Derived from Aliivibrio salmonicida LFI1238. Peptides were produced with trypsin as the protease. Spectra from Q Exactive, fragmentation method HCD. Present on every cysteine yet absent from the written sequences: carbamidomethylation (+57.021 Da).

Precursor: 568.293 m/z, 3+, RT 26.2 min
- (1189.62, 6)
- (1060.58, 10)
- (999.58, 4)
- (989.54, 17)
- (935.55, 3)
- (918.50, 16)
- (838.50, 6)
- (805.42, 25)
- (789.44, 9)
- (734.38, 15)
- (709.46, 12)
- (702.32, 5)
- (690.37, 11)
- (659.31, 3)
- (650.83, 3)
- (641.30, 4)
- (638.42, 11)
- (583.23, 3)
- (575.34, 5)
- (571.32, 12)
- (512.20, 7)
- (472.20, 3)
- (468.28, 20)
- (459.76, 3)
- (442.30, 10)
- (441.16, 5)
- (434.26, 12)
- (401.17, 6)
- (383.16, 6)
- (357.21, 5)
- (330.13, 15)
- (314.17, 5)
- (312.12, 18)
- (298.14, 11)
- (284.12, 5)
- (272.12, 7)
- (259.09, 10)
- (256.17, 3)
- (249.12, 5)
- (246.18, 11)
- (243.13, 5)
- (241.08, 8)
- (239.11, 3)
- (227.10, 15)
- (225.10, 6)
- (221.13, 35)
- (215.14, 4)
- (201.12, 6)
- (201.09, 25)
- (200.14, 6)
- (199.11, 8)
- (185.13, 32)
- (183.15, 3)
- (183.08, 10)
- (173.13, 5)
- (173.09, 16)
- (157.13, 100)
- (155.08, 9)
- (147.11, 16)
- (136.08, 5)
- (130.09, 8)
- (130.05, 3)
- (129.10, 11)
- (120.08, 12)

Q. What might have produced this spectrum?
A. AIEAEEAALAYHSSIK
Chance of being right: 99%

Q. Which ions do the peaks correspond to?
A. 129.10: y1-H2O | 130.09: y1-NH3 | 136.08: imm Y | 147.11: y1 | 157.13: a2 | 173.09: internal-EA-CO | 173.13: internal-SI-CO | 183.08: internal-EA-H2O | 185.13: b2 | 201.09: internal-EA | 201.12: internal-SI | 215.14: internal-IE-CO | 225.10: internal-HS | 241.08: internal-EE-H2O | 243.13: internal-IE | 256.17: internal-AAL | 259.09: internal-EE | 272.12: internal-EAA | 312.12: internal-EAE-H2O | 314.17: b3 | 330.13: internal-EAE | 401.17: internal-AEEA | 434.26: y4 | 459.76: y8++ | 571.32: y5 | 650.83: y12-H2O++ | 734.38: y6 | 805.42: y7 | 918.50: y8 | 989.54: y9 | 1060.58: y10 | 1189.62: y11

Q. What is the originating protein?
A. Protein PmbA (Protein TldE) (pmbA, B6EM96), residues 137 to 152.

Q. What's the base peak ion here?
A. The signal at m/z 157.13 is annotated a2: the first 2 residues (AI), charge 1+, minus CO.

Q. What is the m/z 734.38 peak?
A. The peak at m/z 734.38 comes from y6, that is, the last 6 residues (YHSSIK), charge 1+.